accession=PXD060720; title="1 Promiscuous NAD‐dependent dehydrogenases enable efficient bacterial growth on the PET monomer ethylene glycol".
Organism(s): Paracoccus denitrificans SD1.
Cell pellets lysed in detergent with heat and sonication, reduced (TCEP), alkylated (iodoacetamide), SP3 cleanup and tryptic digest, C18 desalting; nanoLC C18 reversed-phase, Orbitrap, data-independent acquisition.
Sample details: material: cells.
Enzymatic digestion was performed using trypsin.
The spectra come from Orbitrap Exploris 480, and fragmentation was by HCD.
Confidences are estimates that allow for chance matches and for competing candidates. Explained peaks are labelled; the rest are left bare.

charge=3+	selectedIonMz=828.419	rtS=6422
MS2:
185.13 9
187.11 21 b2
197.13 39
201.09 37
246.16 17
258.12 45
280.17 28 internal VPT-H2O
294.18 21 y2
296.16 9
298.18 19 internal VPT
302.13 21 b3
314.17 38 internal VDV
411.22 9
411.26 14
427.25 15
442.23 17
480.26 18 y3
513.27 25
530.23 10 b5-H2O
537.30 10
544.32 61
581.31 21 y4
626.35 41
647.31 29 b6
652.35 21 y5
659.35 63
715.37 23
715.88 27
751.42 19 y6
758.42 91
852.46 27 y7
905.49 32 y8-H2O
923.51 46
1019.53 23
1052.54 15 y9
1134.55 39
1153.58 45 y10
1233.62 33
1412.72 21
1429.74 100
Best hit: SVDVM(+15.99)VPTLGESVTEATVATWFK (99%)
Theoretical neutral mass: 2482.2301 Da; Explained intensity: 32%; Bonds covered: 11 of 22; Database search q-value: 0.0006; Protein match: Dihydrolipoyllysine-residue succinyltransferase component of 2-oxoglutarate dehydrogenase complex (Pden_0554, A1AZH2); Location: 108-130; Organism: Paracoccus denitrificans; Residues the ladder does not order: S1-V2, V4-V6, P7-V13, E15-A16, F22-K23